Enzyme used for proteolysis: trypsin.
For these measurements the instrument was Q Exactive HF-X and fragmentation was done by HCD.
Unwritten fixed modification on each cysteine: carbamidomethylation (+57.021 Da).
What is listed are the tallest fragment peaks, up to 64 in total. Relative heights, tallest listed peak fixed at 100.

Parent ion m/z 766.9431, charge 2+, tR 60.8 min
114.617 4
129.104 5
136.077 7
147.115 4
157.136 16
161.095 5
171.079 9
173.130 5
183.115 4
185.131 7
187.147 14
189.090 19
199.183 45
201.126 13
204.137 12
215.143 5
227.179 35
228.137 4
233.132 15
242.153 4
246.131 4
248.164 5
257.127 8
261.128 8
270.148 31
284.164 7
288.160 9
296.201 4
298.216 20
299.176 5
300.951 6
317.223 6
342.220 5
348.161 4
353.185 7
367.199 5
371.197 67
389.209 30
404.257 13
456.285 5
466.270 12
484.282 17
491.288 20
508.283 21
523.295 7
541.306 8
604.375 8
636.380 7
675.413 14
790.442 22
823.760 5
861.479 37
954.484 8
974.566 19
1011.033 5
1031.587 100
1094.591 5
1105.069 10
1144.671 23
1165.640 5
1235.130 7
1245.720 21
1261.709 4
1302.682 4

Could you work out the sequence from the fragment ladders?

The precursor is at m/z 766.9431, its charge is 2+, and its neutral mass is 1531.872 Da.

y series from the C-terminal end, starting value H2O + H+ (19.018):
y1 147.115: +128.097 = K
y2 204.137: +57.022 = G
y3 317.223: +113.086 = L/I
y4 404.257: +87.034 = S
y5 491.288: +87.031 = S
y6 604.375: +113.087 = L/I
y7 675.413: +71.038 = A
y8 790.442: +115.029 = D
y9 861.479: +71.037 = A
y10 974.566: +113.087 = L/I
y11 1031.587: +57.021 = G
y12 1144.671: +113.084 = L/I
y13 1245.720: +101.049 = T
From the final y ion to the whole peptide (MH+): 287.16 = maybe M + R; order not shown

The b ladder begins at 1.007 (a proton) and is read from the N-terminus:
b2 189.090: +188.083 = maybe S + T; order not shown
b3 288.160: +99.070 = V
b4 389.209: +101.049 = T

These steps get as far as <188.083>VTLGLADALSSLGK, leaving the gaps open. Any L could be I.

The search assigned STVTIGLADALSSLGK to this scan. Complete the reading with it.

The gap of 188.083 is ST, calculated 188.080.
Peptide mass: 1531.846 Da (calculated).

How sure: confident, 99%
Ion assignments: 1031.587 (y11), 371.197 (b4-H2O), 861.479 (y9), 270.148 (b3-H2O), 389.209 (b4), 1144.671 (y12), 790.442 (y8), 1245.720 (y13), 491.288 (y5), 189.090 (b2), 974.566 (y10), 484.282 (b5-H2O), 157.136 (internal LA-CO), 675.413 (y7), 187.147 (internal TI-CO), 201.126 (internal TV), 404.257 (y4), 204.137 (y2), 171.079 (b2-H2O), 288.160 (b3), 541.306 (b6-H2O), 604.375 (y6), 185.131 (internal LA), 317.223 (y3), 129.104 (y1-H2O), 215.143 (internal TI), 161.095 (a2), 173.130 (internal TV-CO), 183.115 (internal TV-H2O), 147.115 (y1), 242.153 (internal GLA)